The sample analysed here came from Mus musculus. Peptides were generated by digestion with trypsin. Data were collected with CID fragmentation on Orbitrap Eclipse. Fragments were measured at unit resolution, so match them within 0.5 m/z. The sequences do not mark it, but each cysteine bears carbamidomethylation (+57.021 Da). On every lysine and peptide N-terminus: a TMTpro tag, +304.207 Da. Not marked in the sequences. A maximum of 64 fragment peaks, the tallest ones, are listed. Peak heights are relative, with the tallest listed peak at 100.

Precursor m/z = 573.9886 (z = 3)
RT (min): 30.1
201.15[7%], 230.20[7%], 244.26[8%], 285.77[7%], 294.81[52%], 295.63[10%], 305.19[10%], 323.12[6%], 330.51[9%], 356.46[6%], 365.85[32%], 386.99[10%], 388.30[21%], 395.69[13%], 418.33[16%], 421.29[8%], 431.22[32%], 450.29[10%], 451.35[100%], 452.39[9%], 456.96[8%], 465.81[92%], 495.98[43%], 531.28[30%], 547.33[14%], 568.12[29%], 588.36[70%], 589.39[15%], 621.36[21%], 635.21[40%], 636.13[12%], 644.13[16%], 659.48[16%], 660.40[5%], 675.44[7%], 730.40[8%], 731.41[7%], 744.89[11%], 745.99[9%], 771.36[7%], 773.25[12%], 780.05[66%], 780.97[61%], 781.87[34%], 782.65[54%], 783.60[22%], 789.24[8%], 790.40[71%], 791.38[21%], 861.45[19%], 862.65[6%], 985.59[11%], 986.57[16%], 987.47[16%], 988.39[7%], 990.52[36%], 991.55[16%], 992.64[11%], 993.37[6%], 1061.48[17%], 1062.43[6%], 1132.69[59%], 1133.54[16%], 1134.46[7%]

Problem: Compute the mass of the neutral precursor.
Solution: 1718.944 Da = 3 × (m/z − 1.00728).

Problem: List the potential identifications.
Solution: LEQDAEAAHK (confidence 99%)

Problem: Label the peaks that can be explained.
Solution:
- y2++, 294.81
- y4++, 365.85
- b4++, 395.69
- b1, 418.33
- y5-H2O++, 421.29
- b5++, 431.22
- y1, 451.35
- y1 isotope, 452.39
- y6-H2O++, 456.96
- y6++, 465.81
- b6++, 495.98
- b7++, 531.28
- b2, 547.33
- prec-H2O+++, 568.12
- y2, 588.36
- y2 isotope, 589.39
- b9++, 635.21
- y3, 659.48
- y3 isotope, 660.40
- b3, 675.44
- y4, 730.40
- b4, 790.40
- b4 isotope, 791.38
- b5, 861.45
- b6, 990.52
- b6 isotope, 991.55
- b7, 1061.48
- b7 isotope, 1062.43
- b8, 1132.69
- b8 isotope, 1133.54

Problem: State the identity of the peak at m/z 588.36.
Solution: m/z 588.36 is labelled y2, which refers to the last 2 residues (HK), charge 1+.

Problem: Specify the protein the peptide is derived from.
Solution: Hydroxyproline dehydrogenase (Prodh2, Q8VCZ9), residues 284 to 293.